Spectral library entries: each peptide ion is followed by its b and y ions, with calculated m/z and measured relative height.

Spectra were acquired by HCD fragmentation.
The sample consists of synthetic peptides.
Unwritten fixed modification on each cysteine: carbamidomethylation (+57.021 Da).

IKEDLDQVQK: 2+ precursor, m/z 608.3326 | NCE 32
147.113	11.2 "y1"
242.186	20.5 "b2"
275.171	14.9 "y2"
371.229	11.9 "b3"
374.240	11.0 "y3"
421.716	1.2 "b7++"
486.256	6.6 "b4"
502.298	13.6 "y4"
535.280	1.2 "b9++"
551.791	79.3 "y9++"
599.340	6.0 "b5"
617.325	12.0 "y5"
714.367	4.9 "b6"
730.409	17.3 "y6"
842.425	5.6 "b7"
845.436	30.4 "y7"
941.494	7.3 "b8"
974.479	100.0 "y8"
1069.552	4.0 "b9"
1102.574	9.7 "y9"

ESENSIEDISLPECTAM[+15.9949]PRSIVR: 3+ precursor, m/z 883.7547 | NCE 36
175.119	73.7 "y1"
217.082	27.9 "b2"
274.187	4.1 "y2"
346.124	10.1 "b3"
364.232	5.1 "y6++"
387.271	8.0 "y3"
460.167	8.7 "b4"
474.303	12.4 "y4"
547.199	20.6 "b5"
603.808	20.7 "y10++"
660.284	5.1 "b6"
668.329	5.0 "y11++"
716.855	100.0 "y12++"
727.457	16.5 "y6"
773.397	28.9 "y13++"
816.913	81.4 "y14++"
873.456	60.4 "y15++"
930.969	43.7 "y16++"
995.490	70.7 "y17++"
1052.032	19.3 "y18++"
1095.548	18.4 "y19++"
1152.570	5.7 "y20++"
1432.703	4.5 "y12"

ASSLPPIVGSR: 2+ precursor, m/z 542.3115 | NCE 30
159.076	3.9 "b2"
175.119	1.5 "y1"
246.108	6.7 "b3"
314.692	5.0 "y6++"
319.172	1.9 "y3"
359.193	1.9 "b4"
363.219	70.3 "y7++"
418.241	2.5 "y4"
419.761	0.4 "y8++"
456.245	0.3 "b5"
531.325	1.6 "y5"
628.378	17.7 "y6"
725.430	100.0 "y7"
838.515	2.3 "y8"
925.547	4.9 "y9"

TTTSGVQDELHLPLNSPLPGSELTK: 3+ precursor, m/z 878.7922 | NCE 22
147.113	4.9 "y1"
203.103	83.4 "b2"
248.160	5.9 "y2"
304.150	7.9 "b3"
361.245	4.7 "y3"
366.200	9.3 "y7++"
391.182	13.8 "b4"
448.204	8.5 "b5"
471.269	41.5 "y9++"
490.287	1.4 "y4"
514.785	15.9 "y10++"
547.272	28.4 "b6"
571.806	8.9 "y11++"
577.319	1.6 "y5"
585.275	11.9 "b11++"
634.341	4.6 "y6"
641.817	18.5 "b12++"
675.331	8.8 "b7"
676.875	73.6 "y13++"
690.344	5.0 "b13++"
731.393	100.0 "y7"
733.417	22.8 "y14++"
746.886	31.1 "b14++"
801.946	17.2 "y15++"
803.907	29.2 "b15++"
844.477	7.6 "y8"
847.423	71.1 "b16++"
895.950	5.0 "b17++"
919.400	3.0 "b9"
923.009	11.3 "y17++"
941.530	99.7 "y9"
952.492	26.6 "b18++"
980.523	33.7 "y18++"
1028.562	28.2 "y10"
1032.484	2.9 "b10"
1044.552	74.2 "y19++"
1094.086	23.9 "y20++"
1122.597	56.8 "y21++"
1142.605	24.5 "y11"
1166.113	55.3 "y22++"
1169.543	6.5 "b11"
1216.637	89.3 "y23++"
1255.689	3.8 "y12"
1267.161	2.7 "y24++"
1282.627	20.2 "b12"
1352.742	27.4 "y13"
1465.826	3.2 "y14"
1492.764	4.3 "b14"
1606.807	1.6 "b15"
1693.839	3.4 "b16"

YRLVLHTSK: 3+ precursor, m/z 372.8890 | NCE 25
147.113	22.4 "y1"
217.132	1.3 "b3++"
234.145	16.4 "y2"
236.629	52.9 "y4++"
266.666	4.3 "b4++"
293.171	12.0 "y5++"
320.172	15.3 "b2"
323.208	1.5 "b5++"
335.193	72.3 "y3"
342.706	1.7 "y6++"
391.737	43.5 "b6++"
399.248	2.7 "y7++"
433.256	61.3 "b3"
442.261	26.6 "b7++"
472.251	53.3 "y4"
485.777	42.5 "b8++"
532.324	92.7 "b4"
585.336	18.0 "y5"
645.408	100.0 "b5"
684.404	1.6 "y6"
782.467	7.5 "b6"

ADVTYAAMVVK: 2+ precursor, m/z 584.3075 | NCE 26
147.113	8.1 "y1"
187.071	18.4 "b2"
246.181	8.9 "y2"
286.140	26.3 "b3"
345.250	6.7 "y3"
387.187	27.3 "b4"
391.217	3.6 "y7++"
441.741	4.8 "y8++"
476.290	9.5 "y4"
491.276	7.5 "y9++"
547.327	20.5 "y5"
548.789	0.3 "y10++"
550.251	4.7 "b5"
618.364	60.5 "y6"
621.288	3.0 "b6"
692.325	2.0 "b7"
781.428	91.2 "y7"
823.365	1.8 "b8"
882.475	100.0 "y8"
922.434	1.5 "b9"
981.544	16.1 "y9"
1021.502	0.6 "b10"
1096.571	3.2 "y10"

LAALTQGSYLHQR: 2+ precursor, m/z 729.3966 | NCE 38
175.119	14.5 "y1"
185.128	100.0 "b2"
256.166	80.4 "b3"
303.178	17.7 "y2"
369.250	2.7 "b4"
402.212	0.5 "y6++"
430.722	1.7 "y7++"
440.236	24.8 "y3"
470.297	1.8 "b5"
494.752	1.7 "y8++"
545.275	5.2 "y9++"
553.320	15.1 "y4"
601.817	1.2 "y10++"
637.336	0.9 "y11++"
672.855	0.4 "y12++"
716.384	12.8 "y5"
803.416	15.6 "y6"
860.437	71.9 "y7"
988.496	42.6 "y8"
1089.544	64.4 "y9"
1202.628	13.0 "y10"
1273.665	8.9 "y11"
1344.702	1.2 "y12"

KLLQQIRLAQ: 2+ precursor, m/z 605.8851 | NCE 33
147.076	40.5 "y1"
218.114	4.1 "y2"
242.186	26.9 "b2"
331.198	1.6 "y3"
355.270	21.0 "b3"
428.754	0.9 "y7++"
440.790	17.5 "b7++"
485.296	2.6 "y8++"
487.299	24.4 "y4"
497.332	11.5 "b8++"
532.851	36.2 "b9++"
600.383	26.4 "y5"
611.388	4.5 "b5"
724.472	3.8 "b6"
728.441	44.3 "y6"
856.500	62.8 "y7"
880.573	2.3 "b7"
969.584	100.0 "y8"
1064.694	2.2 "b9"
1082.668	48.7 "y9"

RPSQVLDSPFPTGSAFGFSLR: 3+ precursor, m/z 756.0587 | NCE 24
175.119	1.4 "y1"
363.700	1.0 "y6++"
375.235	2.5 "y3"
442.235	9.0 "b8++"
442.735	3.7 "y8++"
490.762	22.0 "b9++"
522.303	1.9 "y4"
564.296	9.2 "b10++"
570.296	100.0 "y11++"
579.325	10.2 "y5"
612.822	3.5 "b11++"
643.830	4.1 "y12++"
663.346	2.5 "b12++"
691.857	1.5 "b13++"
692.356	14.8 "y13++"
726.393	14.8 "y6"
735.373	2.6 "b14++"
770.891	2.4 "b15++"
797.430	7.5 "y7"
883.463	39.4 "b8"
884.462	22.5 "y8"
941.484	14.7 "y9"
963.491	3.3 "y18++"
980.516	3.4 "b9"
1042.532	9.9 "y10"
1127.584	55.4 "b10"
1139.584	45.4 "y11"
1286.653	2.0 "y12"
1383.706	4.0 "y13"

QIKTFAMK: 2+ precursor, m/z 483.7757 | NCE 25
147.113	100.0 "y1"
242.150	8.5 "b2"
278.153	25.6 "y2"
349.190	20.5 "y3"
363.204	16.0 "y6++"
410.723	4.6 "b7++"
419.746	7.3 "y7++"
496.259	21.7 "y4"
597.307	55.0 "y5"
689.398	6.1 "b6"
725.401	97.7 "y6"
820.439	14.0 "b7"

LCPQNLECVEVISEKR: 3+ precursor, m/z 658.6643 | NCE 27
175.119	7.6 "y1"
274.122	27.0 "b2"
303.214	3.8 "y2"
366.224	1.3 "y6++"
430.745	1.1 "y7++"
432.257	0.9 "y3"
480.280	0.7 "y8++"
519.289	5.9 "y4"
560.295	1.5 "y9++"
613.276	0.9 "b5"
624.816	1.7 "y10++"
632.373	6.1 "y5"
681.358	2.2 "y11++"
726.360	1.3 "b6"
731.441	5.2 "y6"
738.380	5.6 "y12++"
802.409	3.1 "y13++"
850.935	100.0 "y14++"
855.403	0.8 "b7"
860.484	7.2 "y7"
930.951	1.2 "y15++"
959.552	1.7 "y8"
1119.583	3.9 "y9"
1248.625	3.7 "y10"
1342.613	0.6 "b11"
1361.709	1.0 "y11"
1475.752	2.4 "y12"

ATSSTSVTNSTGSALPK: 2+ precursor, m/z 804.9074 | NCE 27
147.113	3.4 "y1"
173.092	7.8 "b2"
244.166	52.1 "y2"
260.124	2.1 "b3"
347.156	3.0 "b4"
357.250	9.5 "y3"
428.287	3.1 "y4"
448.204	3.1 "b5"
515.319	3.1 "y5"
535.236	2.3 "b6"
572.340	8.8 "y6"
631.833	2.0 "y13++"
634.304	4.9 "b7"
673.388	9.5 "y7"
675.349	1.7 "y14++"
718.865	3.8 "y15++"
735.352	1.8 "b8"
760.420	18.4 "y8"
769.389	2.5 "y16++"
849.395	1.6 "b9"
874.463	28.2 "y9"
936.427	1.9 "b10"
975.511	100.0 "y10"
1074.579	32.7 "y11"
1161.611	52.0 "y12"
1262.659	18.7 "y13"
1349.691	8.3 "y14"
1365.649	3.9 "b15"
1436.723	9.8 "y15"

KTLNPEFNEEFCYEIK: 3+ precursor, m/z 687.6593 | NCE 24
147.113	39.9 "y1"
260.197	17.0 "y2"
277.668	5.1 "b5++"
342.190	9.7 "b6++"
343.234	4.1 "b3"
356.670	4.7 "y5++"
430.205	21.5 "y6++"
457.277	32.8 "b4"
472.745	5.8 "b8++"
537.267	26.2 "b9++"
552.303	23.6 "y4"
554.330	3.8 "b5"
601.788	12.9 "b10++"
683.372	61.1 "b6"
689.803	6.4 "y10++"
712.333	59.5 "y5"
802.851	18.2 "y12++"
830.441	43.8 "b7"
859.402	100.0 "y6"
944.484	19.3 "b8"
988.444	38.1 "y7"
1073.526	23.1 "b9"
1117.487	18.5 "y8"
1202.569	13.6 "b10"